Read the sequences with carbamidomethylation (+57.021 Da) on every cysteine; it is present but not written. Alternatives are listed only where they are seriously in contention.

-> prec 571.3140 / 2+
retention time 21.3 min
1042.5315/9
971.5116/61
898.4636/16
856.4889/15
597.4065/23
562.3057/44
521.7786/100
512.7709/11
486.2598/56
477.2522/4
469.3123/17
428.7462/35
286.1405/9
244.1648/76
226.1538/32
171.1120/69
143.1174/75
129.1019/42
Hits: {"VADGSDKPKPK": 0.99}
Modified residues: none | Formula: C49H84N14O17 | Theoretical neutral mass: 1140.6139 Da | Precursor mass error: -0.4 ppm | Backbone bonds with an ion: 6 of 10 | From protein: Transcription termination/antitermination protein NusG (nusG, Q88QP6) | Residues the ladder does not order: G4-D6, P8-K9, P10-K11
Assigned peaks: 521.7786: y10++ | 244.1648: y2 | 143.1174: a2 | 171.1120: b2 | 971.5116: y9 | 486.2598: y9++ | 562.3057: precursor-H2O++ | 129.1019: y1-H2O | 428.7462: y8++ | 226.1538: y2-H2O | 597.4065: y5 | 469.3123: y4 | 898.4636: b9 | 856.4889: y8 | 512.7709: y10-H2O++ | 286.1405: b3 | 477.2522: y9-H2O++

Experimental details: The sample under study is from Pseudomonas putida KT2440. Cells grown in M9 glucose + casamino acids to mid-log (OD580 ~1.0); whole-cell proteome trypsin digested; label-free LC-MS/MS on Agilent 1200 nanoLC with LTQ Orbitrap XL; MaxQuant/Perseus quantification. Digestion of the proteins employed trypsin. Tandem mass spectra were obtained on LTQ Orbitrap XL.